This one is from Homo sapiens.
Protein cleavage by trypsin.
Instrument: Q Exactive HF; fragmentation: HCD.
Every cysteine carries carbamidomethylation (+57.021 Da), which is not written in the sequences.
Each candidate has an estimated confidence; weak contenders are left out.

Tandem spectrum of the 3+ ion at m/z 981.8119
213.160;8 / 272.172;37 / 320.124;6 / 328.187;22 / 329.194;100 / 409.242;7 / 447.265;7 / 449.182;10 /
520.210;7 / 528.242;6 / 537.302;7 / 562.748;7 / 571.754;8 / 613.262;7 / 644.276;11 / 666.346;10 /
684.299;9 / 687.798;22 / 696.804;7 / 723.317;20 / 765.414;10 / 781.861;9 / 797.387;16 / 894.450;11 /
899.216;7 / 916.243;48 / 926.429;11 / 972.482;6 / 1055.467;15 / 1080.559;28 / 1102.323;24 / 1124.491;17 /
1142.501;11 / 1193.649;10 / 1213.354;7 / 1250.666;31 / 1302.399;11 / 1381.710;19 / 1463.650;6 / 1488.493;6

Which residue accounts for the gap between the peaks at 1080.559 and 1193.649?
The gap equals 113.090 and corresponds to leucine or isoleucine (L/I), which has a residue mass of 113.084.

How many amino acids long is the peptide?
27 residues long.

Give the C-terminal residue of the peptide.
Lysine, written K.

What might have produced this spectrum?
M[Oxidation]PDGPVALEESYSAVMGIVSEVEQYVK
Est. probability: 0.98

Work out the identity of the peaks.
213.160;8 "?" / 272.172;37 "?" / 320.124;6 "?" / 328.187;22 "?" / 329.194;100 "?" / 409.242;7 "y3" / 447.265;7 "?" / 449.182;10 "?" /
520.210;7 "?" / 528.242;6 "?" / 537.302;7 "y4" / 562.748;7 "?" / 571.754;8 "?" / 613.262;7 "b6" / 644.276;11 "?" / 666.346;10 "y5" /
684.299;9 "b7" / 687.798;22 "?" / 696.804;7 "?" / 723.317;20 "?" / 765.414;10 "y6" / 781.861;9 "?" / 797.387;16 "b8" / 894.450;11 "y7" /
899.216;7 "?" / 916.243;48 "?" / 926.429;11 "b9" / 972.482;6 "?" / 1055.467;15 "b10" / 1080.559;28 "y9" / 1102.323;24 "?" / 1124.491;17 "b11-H2O" /
1142.501;11 "b11" / 1193.649;10 "y10" / 1213.354;7 "?" / 1250.666;31 "y11" / 1302.399;11 "?" / 1381.710;19 "y12" / 1463.650;6 "b14" / 1488.493;6 "?"